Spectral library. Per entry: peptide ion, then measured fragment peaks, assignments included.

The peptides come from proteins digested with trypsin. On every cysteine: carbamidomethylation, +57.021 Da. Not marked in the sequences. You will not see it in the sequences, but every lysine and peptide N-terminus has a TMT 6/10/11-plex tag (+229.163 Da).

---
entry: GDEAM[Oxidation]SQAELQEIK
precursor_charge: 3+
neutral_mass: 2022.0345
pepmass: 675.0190
mass_to_charge: [105.065,133.061,141.064,142.122,143.081,146.059,173.092,175.122,179.047,187.107,188.104,197.127,198.085,217.062,229.127,230.170,257.115,364.726,366.171,375.171,376.273,377.679,398.163,443.219,473.707,489.358,496.226,500.224,509.232,509.723,518.232,531.260,542.740,560.345,594.857,600.395,602.297,618.403,619.470,622.331,640.801,642.388,643.384,665.885,666.846,667.871,676.865,686.340,704.365,719.365,729.422,729.444,746.459,749.332,832.441,836.368,859.549,860.541,964.427,988.590,1035.451,1100.504,1105.536,1121.519]
intensity: [13,15,20,8,8,8,8,17,32,8,16,11,14,14,8,71,9,8,8,11,37,11,7,9,15,72,10,12,11,8,24,13,7,9,7,8,28,100,8,8,7,8,93,8,14,14,22,9,8,8,13,8,73,41,13,12,18,19,7,8,8,11,8,15]
annotation: [null,null,null,null,null,null,null,null,null,null,null,null,null,null,null,"whole tag",null,"y4-H2O++",null,null,"y1",null,null,null,null,"y2",null,null,null,null,null,"b3",null,null,null,"y3-H2O","b4","y3",null,null,null,null,null,null,null,null,null,null,null,null,null,"y4-NH3","y4","b5",null,"b6","y5",null,"b7","y6","b8","b9-CH4SO",null,null]
Estimated probability: 99%

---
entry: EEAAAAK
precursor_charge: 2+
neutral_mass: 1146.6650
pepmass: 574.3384
mass_to_charge: [141.125,155.082,157.118,159.133,167.077,171.111,173.148,175.117,175.155,177.157,188.159,213.085,218.149,229.168,230.169,248.180,249.189,255.144,266.153,273.209,359.212,360.209,376.273,378.275,432.261,460.240,461.259,488.252,501.287,503.302,518.347,522.290,524.260,548.282,552.812,559.286,565.334,565.825,566.325,589.387,602.330,630.330,631.330,660.433,673.333,689.405,701.367,772.402,772.431,773.392,774.405,789.466,790.402,790.452,791.402,902.477,918.514,919.490,920.535,972.541,989.546,990.543,991.539,994.560]
intensity: [5,4,4,13,5,6,4,8,17,6,17,5,7,7,100,5,4,6,5,6,11,5,9,5,7,4,5,12,8,6,10,4,4,6,5,7,4,7,7,16,5,4,6,5,7,7,14,10,5,5,7,13,5,18,9,7,7,9,5,4,36,74,76,7]
annotation: [null,null,null,null,null,null,null,null,null,null,null,null,null,null,"whole tag",null,null,null,null,null,"b1",null,"y1",null,null,null,null,"b2",null,null,"y3",null,null,null,null,"b3","precursor-H2O++","precursor-NH3++","precursor-NH3++ 13C","y4","a4","b4",null,"y5",null,null,"b5","b6","y6-NH3",null,null,"y6",null,null,null,null,null,null,null,null,null,null,null,null]
Estimated probability: 95%